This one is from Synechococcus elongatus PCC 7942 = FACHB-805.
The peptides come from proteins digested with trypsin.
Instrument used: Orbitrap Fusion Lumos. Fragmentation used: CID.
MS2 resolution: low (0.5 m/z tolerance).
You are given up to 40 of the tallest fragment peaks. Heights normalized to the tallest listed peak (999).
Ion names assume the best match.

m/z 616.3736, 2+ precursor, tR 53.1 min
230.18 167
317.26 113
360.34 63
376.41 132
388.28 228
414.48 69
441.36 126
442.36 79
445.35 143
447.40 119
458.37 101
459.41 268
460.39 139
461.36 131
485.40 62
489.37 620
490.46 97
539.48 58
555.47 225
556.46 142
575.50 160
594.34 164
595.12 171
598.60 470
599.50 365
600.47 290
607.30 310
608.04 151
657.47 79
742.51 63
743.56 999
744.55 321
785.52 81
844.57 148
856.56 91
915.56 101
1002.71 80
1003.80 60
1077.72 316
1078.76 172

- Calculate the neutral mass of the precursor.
  It is 1230.733 Da, since (m/z − 1.00728) × 2 gives that value.

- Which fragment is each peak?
  * 743.56 = y6
* 489.37 = b3
* 744.55 = y6+i
* 607.30 = prec-H2O^2
* 388.28 = b2
* 575.50 = y4
* 844.57 = y7
* 376.41 = y1
* 447.40 = y2
* 317.26 = b1
* 458.37 = y8^2
* 915.56 = y8
* 490.46 = b3+i
* 856.56 = b8
* 785.52 = b7
* 657.47 = b5
* 360.34 = a2

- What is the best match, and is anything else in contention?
  (tmt)-SATPAGAAK(tmt)
Reliability: almost certain, 99%

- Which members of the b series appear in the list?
  b1, b2, b3, b5, b7 and b8.

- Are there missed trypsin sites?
  Zero missed sites.

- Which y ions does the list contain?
  y1, y2, y4, y6, y7 and y8.